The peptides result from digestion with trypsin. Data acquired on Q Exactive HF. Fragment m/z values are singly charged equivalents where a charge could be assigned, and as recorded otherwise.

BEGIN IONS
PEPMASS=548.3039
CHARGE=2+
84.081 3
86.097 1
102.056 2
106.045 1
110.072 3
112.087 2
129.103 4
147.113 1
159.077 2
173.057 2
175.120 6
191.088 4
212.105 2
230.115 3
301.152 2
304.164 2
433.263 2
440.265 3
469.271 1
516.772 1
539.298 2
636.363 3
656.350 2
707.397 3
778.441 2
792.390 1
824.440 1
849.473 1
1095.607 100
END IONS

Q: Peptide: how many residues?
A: It contains 12 residues.

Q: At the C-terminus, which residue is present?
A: It is arginine (R).

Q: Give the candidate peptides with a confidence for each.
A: ASAAAAGRPAPR (confident)

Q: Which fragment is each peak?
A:
175.12,y1
440.27,y4
469.27,y10++
159.08,b2
230.12,b3
301.15,b4
656.35,b8
824.44,b10
636.36,y6-NH3
707.40,y7-NH3
778.44,y8-NH3
849.47,y9-NH3
212.11,b3-H2O
539.30,parent-H2O++
1095.61,parent
112.09,Imm-R-NH3

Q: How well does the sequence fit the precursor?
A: theoretical_mz=548.3045; error=-1.1 ppm.